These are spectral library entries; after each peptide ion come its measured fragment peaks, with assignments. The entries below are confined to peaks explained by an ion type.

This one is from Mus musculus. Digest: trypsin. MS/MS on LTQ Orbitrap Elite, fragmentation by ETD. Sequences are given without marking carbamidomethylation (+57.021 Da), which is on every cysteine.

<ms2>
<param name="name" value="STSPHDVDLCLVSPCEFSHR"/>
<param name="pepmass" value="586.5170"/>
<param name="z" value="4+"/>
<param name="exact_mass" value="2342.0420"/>
<masses>159.100 296.159 383.191 390.196 502.212 527.256 530.258 551.744 608.286 659.299 729.331 741.351 744.848 802.358 843.381 856.377 907.904 908.406 909.406 969.463 981.431 1024.957 1093.491 1129.492 1341.640 1818.821</masses>
<heights>502 175 239 138 280 999 247 108 286 286 115 236 159 233 282 185 209 256 741 280 208 185 434 255 175 230</heights>
<ann>"z1" "z2" "z3" "c4" "z8^2" "c5" "z4" "z9^2" "z10^2" "z5" "c19^3" "c7" "z12^2" "z13^2" "c15^2" "c8" "c16^2" "c16^2 M+1" "z15^2" "c9" "c17^2" "c18^2" "c19^2" "c10" "c12" "z15+H"</ann>
</ms2>
ID confidence: 99%